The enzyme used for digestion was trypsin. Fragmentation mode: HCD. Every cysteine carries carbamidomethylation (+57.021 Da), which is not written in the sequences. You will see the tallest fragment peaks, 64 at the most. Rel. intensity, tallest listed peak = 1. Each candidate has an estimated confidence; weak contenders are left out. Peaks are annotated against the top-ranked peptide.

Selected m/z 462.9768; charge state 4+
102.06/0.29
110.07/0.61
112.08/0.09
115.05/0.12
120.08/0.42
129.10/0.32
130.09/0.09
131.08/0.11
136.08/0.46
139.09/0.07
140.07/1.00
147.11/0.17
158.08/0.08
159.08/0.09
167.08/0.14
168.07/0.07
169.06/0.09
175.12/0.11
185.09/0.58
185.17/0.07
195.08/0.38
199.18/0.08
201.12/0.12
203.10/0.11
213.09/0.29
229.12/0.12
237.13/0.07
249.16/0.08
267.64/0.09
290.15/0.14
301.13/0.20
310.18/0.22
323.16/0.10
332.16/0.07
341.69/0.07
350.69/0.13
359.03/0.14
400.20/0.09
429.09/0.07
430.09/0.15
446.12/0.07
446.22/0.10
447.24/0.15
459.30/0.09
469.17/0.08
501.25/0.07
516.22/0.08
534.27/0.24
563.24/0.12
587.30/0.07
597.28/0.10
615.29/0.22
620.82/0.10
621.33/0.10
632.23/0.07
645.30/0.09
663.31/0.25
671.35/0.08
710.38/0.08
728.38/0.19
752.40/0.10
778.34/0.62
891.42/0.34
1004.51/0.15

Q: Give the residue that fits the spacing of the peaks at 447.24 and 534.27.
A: The observed gap, 87.03, agrees with the residue mass of serine (S), 87.03.

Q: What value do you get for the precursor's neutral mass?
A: Taking the proton mass 1.00728 off the m/z and then multiplying by 4 gives 1847.878 Da.

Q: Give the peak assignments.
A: 102.06 = a1 | 110.07 = imm. H | 115.05 = internal GG | 129.10 = y1-18 | 130.09 = y1-17 | 131.08 = internal TG-28 | 136.08 = imm. Y | 147.11 = y1 | 159.08 = internal TG | 201.12 = internal LD-28 | 203.10 = a2 | 213.09 = b2-18 | 229.12 = internal LD | 237.13 = internal HV | 267.64 = y4^2+ | 301.13 = internal YH | 310.18 = y2 | 323.16 = y5-18^2+ | 332.16 = y5^2+ | 400.20 = internal YHV | 446.22 = y7^2+ | 447.24 = y3 | 469.17 = internal DESH | 501.25 = internal TYHV | 534.27 = y4 | 620.82 = y10^2+ | 621.33 = y10^2+ isotope | 645.30 = y5-18 | 663.31 = y5 | 778.34 = y6 | 891.42 = y7 | 1004.51 = y8

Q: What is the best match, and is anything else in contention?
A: ETGGTYHVILDESHYK
Estimated confidence: 99%

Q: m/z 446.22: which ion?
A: The peak at m/z 446.22 is the ion y7^2+, which here means the last 7 residues (LDESHYK), charge 2+.